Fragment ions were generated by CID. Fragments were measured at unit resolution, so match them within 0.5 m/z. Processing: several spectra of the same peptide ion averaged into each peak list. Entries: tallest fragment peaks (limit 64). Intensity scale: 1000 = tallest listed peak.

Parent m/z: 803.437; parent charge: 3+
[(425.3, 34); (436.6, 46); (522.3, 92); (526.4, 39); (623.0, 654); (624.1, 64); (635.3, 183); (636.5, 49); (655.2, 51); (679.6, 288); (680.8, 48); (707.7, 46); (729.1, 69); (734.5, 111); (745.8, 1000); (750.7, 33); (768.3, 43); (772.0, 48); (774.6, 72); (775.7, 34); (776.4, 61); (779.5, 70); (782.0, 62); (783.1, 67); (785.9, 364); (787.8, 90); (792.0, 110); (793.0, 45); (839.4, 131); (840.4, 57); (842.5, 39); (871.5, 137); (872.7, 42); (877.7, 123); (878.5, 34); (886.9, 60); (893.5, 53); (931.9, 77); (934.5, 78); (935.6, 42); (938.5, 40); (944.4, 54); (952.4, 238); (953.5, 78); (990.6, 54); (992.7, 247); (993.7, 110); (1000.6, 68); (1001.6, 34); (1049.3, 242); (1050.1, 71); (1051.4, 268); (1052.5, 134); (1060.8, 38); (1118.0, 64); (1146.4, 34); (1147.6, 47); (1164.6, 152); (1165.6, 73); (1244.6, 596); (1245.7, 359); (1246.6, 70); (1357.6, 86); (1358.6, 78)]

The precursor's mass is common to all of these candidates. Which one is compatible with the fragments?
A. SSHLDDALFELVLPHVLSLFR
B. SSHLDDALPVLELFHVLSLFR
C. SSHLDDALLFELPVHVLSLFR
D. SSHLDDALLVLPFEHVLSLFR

Option: D; peptide: SSHLDDALLVLPFEHVLSLFR. Count the b and y ions that match: 15 for A, 15 for B, 17 for C and 26 for D.

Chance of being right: 99%
Annotated peaks:
ion	m/z
y4	522.3
y5	635.3
y6	734.5
y7	871.5
y8	1000.6
y9	1147.6
y10	1244.6
y10^2	623.0
y11	1357.6
y11^2	679.6
y12^2	729.1
y13^2	785.9
y15^2	877.7
y17^2	992.7
y18^2	1049.3
b4	425.3
b6	655.2
b8	839.4
b9	952.4
b10	1051.4
b10^2	526.4
b11	1164.6
y19^3 or b20^3	745.8
b8 M+1	840.4
b9 M+1	953.5
y8 M+1	1001.6
b10 M+1	1052.5
b11 M+1	1165.6
y10 M+1	1245.7
y11 M+1	1358.6